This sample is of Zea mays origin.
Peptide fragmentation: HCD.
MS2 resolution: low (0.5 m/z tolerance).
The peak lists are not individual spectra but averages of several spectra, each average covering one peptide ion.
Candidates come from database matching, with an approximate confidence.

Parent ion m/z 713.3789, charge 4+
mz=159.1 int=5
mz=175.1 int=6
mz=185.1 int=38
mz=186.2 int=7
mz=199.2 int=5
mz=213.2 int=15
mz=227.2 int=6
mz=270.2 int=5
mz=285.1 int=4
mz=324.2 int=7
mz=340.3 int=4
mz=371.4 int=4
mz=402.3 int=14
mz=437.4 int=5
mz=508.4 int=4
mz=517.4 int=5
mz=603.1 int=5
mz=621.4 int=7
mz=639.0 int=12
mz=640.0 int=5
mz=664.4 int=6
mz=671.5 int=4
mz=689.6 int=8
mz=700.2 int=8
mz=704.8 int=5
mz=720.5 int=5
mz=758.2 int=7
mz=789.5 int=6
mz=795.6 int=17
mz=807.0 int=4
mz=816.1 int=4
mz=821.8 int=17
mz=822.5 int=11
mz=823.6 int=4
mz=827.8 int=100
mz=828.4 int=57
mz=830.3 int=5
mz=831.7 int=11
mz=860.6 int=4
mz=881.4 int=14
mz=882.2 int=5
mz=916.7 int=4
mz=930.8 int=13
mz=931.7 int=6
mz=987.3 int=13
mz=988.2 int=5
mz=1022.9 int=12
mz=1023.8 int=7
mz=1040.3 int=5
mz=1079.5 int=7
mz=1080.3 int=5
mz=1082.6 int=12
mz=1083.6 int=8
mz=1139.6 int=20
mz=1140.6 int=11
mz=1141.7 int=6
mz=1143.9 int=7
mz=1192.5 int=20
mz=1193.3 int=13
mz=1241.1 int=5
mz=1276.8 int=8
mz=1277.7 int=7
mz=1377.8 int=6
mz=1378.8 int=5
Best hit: LVGTPPELALVVFHTHGPYSAFDVQR - confident, 99%
PTMs: none | Explained intensity: 60%
Fragment annotation:
  175.1 y1
  185.1 a2
  213.2 b2
  270.2 b3
  371.4 b4
  402.3 y3
  517.4 y4
  639.0 y11²⁺
  664.4 y5
  821.8 y22-H2O³⁺ or y22-NH3³⁺
  822.5 y7
  823.6 y7 13C
  827.8 y22³⁺
  831.7 y14²⁺
  860.6 b9-H2O
  881.4 y15²⁺
  930.8 y16²⁺
  987.3 y17²⁺
  1022.9 y18²⁺
  1082.6 y9
  1083.6 y9 13C
  1139.6 y10
  1140.6 y10 13C
  1192.5 y21²⁺
  1276.8 y11
  1277.7 y11 13C
  1377.8 y12
  1378.8 y12 13C